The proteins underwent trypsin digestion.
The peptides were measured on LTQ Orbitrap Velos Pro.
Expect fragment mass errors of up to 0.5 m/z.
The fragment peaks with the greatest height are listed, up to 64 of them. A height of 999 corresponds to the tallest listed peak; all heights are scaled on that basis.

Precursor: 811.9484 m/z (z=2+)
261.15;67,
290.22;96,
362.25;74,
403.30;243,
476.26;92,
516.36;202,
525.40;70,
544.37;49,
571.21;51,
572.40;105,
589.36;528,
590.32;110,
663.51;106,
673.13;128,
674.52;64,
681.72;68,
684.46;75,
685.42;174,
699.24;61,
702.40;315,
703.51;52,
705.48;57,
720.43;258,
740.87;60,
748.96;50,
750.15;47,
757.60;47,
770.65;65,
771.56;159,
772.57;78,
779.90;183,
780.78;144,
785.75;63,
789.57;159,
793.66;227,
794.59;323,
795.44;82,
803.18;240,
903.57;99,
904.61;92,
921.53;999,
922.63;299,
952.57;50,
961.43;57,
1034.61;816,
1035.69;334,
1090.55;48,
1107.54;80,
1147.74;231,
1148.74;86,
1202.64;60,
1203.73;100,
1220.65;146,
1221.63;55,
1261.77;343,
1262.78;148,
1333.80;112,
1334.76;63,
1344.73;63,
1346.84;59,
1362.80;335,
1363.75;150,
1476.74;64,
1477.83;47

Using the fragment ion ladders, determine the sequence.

Precursor (2+) at m/z 811.9484: neutral mass 1621.882 Da.

In the y series, reading runs from the C-terminus and begins at water plus a proton (19.018):
y2 290.22: +271.20 = maybe D + R; order not shown
y3 403.30: +113.08 = L/I
y4 516.36: +113.06 = L/I
y5 663.51: +147.15 = F
y6 720.43: +56.92 = G
y8 921.53: +201.10 = maybe N + S; order not shown
y9 1034.61: +113.08 = L/I
y10 1147.74: +113.13 = L/I
y11 1261.77: +114.03 = N
y12 1362.80: +101.03 = T
Gap from the last y ion to MH+: 260.09 = maybe E + M, or F + L/I, or L/I + M(+15.99), or P + Y; order not shown

Here is the b series, read from the N-terminus and starting from a proton (1.007):
b2 261.15: +260.14 = maybe E + M, or F + L/I, or L/I + M(+15.99), or P + Y; order not shown
b3 362.25: +101.10 = T
b4 476.26: +114.01 = N
b5 589.36: +113.10 = L/I
b6 702.40: +113.04 = L/I
b 1107.54: +405.14 = residues not identified by this step
b 1220.65: +113.11 = L/I
b 1333.80: +113.15 = L/I
b 1476.74: +142.94 = residues not identified by this step
From the last b ion to the whole peptide (MH+ - H2O): 128.14 = K/Q

Putting the steps together: <gap 260.14>TNLL<gap 201.10>GFLL<gap 142.94>(K/Q). This is not a full sequence. Read L as L or I.

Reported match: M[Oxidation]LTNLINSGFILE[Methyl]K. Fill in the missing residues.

M[Oxidation]L weighs 260.119, for the gap of 260.14.
NS weighs 201.075, for the gap of 201.10.
E[Methyl] weighs 143.058, for the gap of 142.94.
The peptide's calculated mass is 1621.875 Da.

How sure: probable, 90%
Ions assigned: [(921.53, "y8"), (1034.61, "y9"), (589.36, "b5"), (1261.77, "y11"), (1362.80, "y12"), (1035.69, "y9+i"), (702.40, "b6"), (922.63, "y8+i"), (720.43, "y6"), (403.30, "y3"), (803.18, "p-H2O^2"), (1147.74, "y10"), (516.36, "y4"), (685.42, "b6-NH3"), (789.57, "y7-H2O"), (1363.75, "y12+i"), (1262.78, "y11+i"), (1220.65, "b11"), (673.13, "y12-H2O^2"), (1333.80, "b12"), (590.32, "b5+i"), (663.51, "y5"), (572.40, "b5-NH3"), (1203.73, "b11-NH3"), (903.57, "b8 or y8-H2O"), (290.22, "y2"), (476.26, "b4"), (1148.74, "y10+i"), (1107.54, "b10"), (684.46, "b6-H2O"), (362.25, "b3"), (261.15, "b2"), (674.52, "a6"), (1476.74, "b13"), (1334.76, "b12+i"), (1344.73, "y12-H2O"), (1202.64, "b11-H2O"), (1221.63, "b11+i"), (571.21, "b5-H2O"), (1090.55, "b10-NH3"), (1477.83, "b13+i")]